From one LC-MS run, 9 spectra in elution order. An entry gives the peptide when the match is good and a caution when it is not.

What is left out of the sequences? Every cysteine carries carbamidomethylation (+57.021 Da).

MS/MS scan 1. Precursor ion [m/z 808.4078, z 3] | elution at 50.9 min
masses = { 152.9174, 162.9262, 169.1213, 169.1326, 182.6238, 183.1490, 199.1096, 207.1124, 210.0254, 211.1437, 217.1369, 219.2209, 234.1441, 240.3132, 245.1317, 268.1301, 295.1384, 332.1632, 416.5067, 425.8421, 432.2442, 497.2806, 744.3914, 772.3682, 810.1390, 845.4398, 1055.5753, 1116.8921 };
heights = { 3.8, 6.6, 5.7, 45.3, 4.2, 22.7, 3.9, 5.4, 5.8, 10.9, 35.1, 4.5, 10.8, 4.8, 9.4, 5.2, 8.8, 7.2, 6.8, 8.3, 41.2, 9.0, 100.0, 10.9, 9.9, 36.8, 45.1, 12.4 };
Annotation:
y2 +SK 234.1441
y4 +PT 432.2442
y7 +PSQ 744.3914
y8 +T 845.4398
y10 +PI 1055.5753
b2 +IM 245.1317
b3 +S 332.1632
a2 217.1369
PI-CO internal 183.1490
TP internal 199.1096
PI internal 211.1437
Peptide call: IMSFTQDKTQTSPITPSQPTSK
ID confidence: 90%
Other candidates: -
PTMs: none
Observed mass: 2422.202 Da

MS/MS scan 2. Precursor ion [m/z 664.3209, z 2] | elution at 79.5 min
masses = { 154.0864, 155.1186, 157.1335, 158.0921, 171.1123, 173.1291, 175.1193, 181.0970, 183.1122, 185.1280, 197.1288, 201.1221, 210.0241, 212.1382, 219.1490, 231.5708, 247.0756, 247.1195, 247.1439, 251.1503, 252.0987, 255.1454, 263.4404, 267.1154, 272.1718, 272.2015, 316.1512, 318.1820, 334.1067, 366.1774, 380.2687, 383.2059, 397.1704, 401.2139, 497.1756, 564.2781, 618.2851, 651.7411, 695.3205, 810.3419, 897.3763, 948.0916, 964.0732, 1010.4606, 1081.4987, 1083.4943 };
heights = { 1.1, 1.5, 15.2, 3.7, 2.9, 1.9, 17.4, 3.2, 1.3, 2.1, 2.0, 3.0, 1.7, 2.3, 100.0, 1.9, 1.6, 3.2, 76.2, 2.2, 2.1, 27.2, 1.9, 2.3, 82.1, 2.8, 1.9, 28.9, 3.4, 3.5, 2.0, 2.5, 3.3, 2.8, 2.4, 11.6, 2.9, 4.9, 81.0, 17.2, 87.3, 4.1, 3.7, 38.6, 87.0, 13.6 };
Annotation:
y1 +R 175.1193
y2 +P 272.1718
y3 +E 401.2139
y4 +Y 564.2781
y5 +M 695.3205
y6 +D 810.3419
y7 +S 897.3763
y8 +I 1010.4606
y9 +A 1081.4987
b2 +FV 247.1439
b3 +A 318.1820
y1-NH3 158.0921
y2-NH3 255.1454
y3-H2O 383.2059
a2 219.1490
AI-CO internal 157.1335
VA internal 171.1123
IS-CO internal 173.1291
IS-H2O internal 183.1122
AI internal 185.1280
IS internal 201.1221
DM internal 247.0756
ISD internal 316.1512
SDM internal 334.1067
Peptide call: FVAISDMYEPR
ID confidence: 99%
Other candidates: -
PTMs: none
Observed mass: 1326.627 Da

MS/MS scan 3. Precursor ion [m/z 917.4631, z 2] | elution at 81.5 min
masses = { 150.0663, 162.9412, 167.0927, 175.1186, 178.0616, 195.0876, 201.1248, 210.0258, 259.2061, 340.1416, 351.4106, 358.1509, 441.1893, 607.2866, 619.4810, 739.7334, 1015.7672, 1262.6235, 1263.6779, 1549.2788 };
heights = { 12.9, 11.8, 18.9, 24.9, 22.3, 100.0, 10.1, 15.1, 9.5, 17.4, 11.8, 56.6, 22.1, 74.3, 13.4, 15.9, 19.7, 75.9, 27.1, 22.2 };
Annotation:
y1 +R 175.1186
y5 607.2866
b2 +GH 195.0876
b3 +Y 358.1509
b3-H2O 340.1416
b4-H2O 441.1893
a2 167.0927
Peptide call: GHYTIGKEIIDSVMDR
ID confidence: 90%
Other candidates: -
PTMs: none
Observed mass: 1832.912 Da

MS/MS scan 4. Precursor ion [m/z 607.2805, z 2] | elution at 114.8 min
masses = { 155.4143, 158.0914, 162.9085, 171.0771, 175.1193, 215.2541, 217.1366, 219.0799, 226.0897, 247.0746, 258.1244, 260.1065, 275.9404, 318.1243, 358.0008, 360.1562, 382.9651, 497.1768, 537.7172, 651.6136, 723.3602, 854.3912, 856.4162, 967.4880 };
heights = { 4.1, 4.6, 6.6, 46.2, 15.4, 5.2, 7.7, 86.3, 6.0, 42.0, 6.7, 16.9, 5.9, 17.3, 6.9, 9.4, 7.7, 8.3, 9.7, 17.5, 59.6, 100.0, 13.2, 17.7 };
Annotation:
y1 +R 175.1193
y5 723.3602
y6 +M 854.3912
y7 +I 967.4880
b2 +DM 247.0746
b3 +I 360.1562
y1-NH3 158.0914
y2-NH3 318.1243
a2 219.0799
MQ internal 260.1065
Peptide call: DMIMQFICR
ID confidence: 99%
Other candidates: -
PTMs: only the fixed ones
Observed mass: 1212.546 Da

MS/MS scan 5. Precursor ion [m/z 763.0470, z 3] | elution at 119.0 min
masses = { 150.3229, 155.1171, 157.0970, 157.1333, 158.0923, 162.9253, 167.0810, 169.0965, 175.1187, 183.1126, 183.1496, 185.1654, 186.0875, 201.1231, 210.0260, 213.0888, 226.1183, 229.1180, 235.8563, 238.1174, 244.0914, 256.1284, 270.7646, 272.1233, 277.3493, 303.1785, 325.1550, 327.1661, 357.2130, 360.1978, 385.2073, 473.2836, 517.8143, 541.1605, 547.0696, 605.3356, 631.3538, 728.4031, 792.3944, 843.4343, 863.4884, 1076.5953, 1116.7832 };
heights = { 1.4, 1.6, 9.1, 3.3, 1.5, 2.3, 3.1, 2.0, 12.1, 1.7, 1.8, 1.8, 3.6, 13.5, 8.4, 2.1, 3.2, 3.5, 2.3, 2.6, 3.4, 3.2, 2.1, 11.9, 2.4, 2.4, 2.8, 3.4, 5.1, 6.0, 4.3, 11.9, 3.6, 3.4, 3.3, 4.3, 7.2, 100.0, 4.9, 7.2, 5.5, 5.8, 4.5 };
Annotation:
y1 +R 175.1187
y2 +Q 303.1785
y3 +G 360.1978
y4 +I 473.2836
y6 +SA 631.3538
y7 +P 728.4031
y8 +D 843.4343
b2 +GV 157.0970
b3 +D 272.1233
b4 +I 385.2073
y1-NH3 158.0923
a4 357.2130
NA internal 186.0875
DI-CO internal 201.1231
DP internal 213.0888
DI internal 229.1180
PSA-H2O internal 238.1174
PSA internal 256.1284
Peptide call: GVDIIVNASTMDDIDPSAIGQR
ID confidence: 90%
Other candidates: -
PTMs: none
Observed mass: 2286.119 Da

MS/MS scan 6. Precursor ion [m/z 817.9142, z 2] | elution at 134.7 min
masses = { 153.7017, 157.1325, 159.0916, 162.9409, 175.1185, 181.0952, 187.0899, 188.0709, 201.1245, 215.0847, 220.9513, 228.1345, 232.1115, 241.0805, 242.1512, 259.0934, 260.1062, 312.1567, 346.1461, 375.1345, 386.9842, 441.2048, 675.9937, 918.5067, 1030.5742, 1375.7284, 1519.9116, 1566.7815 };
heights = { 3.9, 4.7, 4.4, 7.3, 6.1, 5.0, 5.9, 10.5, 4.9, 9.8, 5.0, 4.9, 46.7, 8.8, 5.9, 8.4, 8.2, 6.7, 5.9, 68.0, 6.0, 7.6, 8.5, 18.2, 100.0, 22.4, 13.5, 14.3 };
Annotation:
y1 +R 175.1185
y9 1030.5742
y12 +DMV 1375.7284
b2 +CV 260.1062
b3 +D 375.1345
a2 232.1115
IS internal 201.1245
Peptide call: CVDMVISELVNTVR
ID confidence: 90%
Other candidates: -
PTMs: only the fixed ones
Observed mass: 1633.814 Da

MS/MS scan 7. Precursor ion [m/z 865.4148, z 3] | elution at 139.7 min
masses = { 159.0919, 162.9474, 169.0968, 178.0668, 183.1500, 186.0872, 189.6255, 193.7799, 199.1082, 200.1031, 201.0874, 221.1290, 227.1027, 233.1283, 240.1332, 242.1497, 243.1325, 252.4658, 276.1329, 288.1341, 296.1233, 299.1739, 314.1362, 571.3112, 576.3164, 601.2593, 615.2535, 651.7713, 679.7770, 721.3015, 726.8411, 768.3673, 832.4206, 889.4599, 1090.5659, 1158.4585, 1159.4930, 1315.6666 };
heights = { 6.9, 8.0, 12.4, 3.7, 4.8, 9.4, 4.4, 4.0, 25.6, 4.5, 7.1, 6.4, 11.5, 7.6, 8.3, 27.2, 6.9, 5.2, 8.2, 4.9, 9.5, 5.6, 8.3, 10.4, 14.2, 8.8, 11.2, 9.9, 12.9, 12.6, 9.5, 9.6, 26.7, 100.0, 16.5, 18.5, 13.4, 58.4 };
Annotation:
y5 571.3112
y7 +FN 832.4206
y8 +G 889.4599
y12 1315.6666
b2 +GQ 186.0872
b3 +L 299.1739
b6 +FCD 721.3015
PA internal 169.0968
PE-CO internal 199.1082
PE internal 227.1027
PAA internal 240.1332
QL internal 242.1497
EL internal 243.1325
PES-H2O internal 296.1233
PES internal 314.1362
Peptide call: GQLFCDATFPAAPESLGFNELGPR
ID confidence: 90%
Other candidates: -
PTMs: only the fixed ones
Observed mass: 2593.223 Da

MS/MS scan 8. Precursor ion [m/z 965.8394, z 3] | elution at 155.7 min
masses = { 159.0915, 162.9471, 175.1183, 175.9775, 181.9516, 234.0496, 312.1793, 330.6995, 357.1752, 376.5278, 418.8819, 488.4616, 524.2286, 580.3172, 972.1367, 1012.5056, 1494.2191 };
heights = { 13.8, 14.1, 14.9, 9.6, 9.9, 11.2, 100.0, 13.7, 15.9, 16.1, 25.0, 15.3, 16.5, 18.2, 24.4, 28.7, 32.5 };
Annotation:
y1 +R 175.1183
y2 +H 312.1793
b3 +NEL 357.1752
b9 1012.5056
immonium W 159.0915
Peptide call: NELAVDRDVPWGVDSLLTLVYLDHR
ID confidence: 60%
Other candidates: -
Observed mass: 2894.496 Da

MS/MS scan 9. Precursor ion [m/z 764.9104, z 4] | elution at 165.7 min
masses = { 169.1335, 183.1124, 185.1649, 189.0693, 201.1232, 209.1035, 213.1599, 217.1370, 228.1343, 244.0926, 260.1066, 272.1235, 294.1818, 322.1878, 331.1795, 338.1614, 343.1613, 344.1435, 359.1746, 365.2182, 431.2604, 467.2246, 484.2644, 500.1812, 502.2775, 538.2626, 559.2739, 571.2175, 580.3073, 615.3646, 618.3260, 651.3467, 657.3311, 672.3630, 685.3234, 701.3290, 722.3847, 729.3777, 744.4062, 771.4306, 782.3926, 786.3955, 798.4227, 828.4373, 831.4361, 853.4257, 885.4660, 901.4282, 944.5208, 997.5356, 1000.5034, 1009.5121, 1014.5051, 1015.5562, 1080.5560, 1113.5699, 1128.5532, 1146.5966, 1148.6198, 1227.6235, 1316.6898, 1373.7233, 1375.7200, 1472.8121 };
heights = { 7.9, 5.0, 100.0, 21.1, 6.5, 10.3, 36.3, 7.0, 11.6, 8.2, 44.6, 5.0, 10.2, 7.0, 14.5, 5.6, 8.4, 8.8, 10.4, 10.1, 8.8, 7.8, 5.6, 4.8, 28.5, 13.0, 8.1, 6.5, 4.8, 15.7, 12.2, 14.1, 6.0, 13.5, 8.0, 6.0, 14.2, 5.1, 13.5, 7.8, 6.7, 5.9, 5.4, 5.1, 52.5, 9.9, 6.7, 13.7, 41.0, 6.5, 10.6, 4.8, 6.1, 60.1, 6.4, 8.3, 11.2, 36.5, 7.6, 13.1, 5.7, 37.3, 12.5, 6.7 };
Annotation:
y2 +FK 294.1818
y3 +A 365.2182
y3 2+ 183.1124
y4 +H 502.2775
y5 +L 615.3646
y6 +E 744.4062
y7 +S 831.4361
y8 +L 944.5208
y9 +A 1015.5562
y10 +M 1146.5966
y13 +GGL 1373.7233
b2 +VI 213.1599
y4-H2O 484.2644
a2 185.1649
MG internal 189.0693
LS internal 201.1232
HA internal 209.1035
GAV internal 228.1343
GDA internal 244.0926
MGA internal 260.1066
VGD internal 272.1235
LHA internal 322.1878
AVGD internal 343.1613
IDD internal 344.1435
MGAV internal 359.1746
SELH internal 467.2246
Peptide call: VIMGAVGDAVSKIDDLVGGLMALSELHAFK
ID confidence: 90%
Other candidates: -
PTMs: none
Observed mass: 3055.612 Da

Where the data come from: Proteins were proteolysed with trypsin. These spectra were measured on Q Exactive.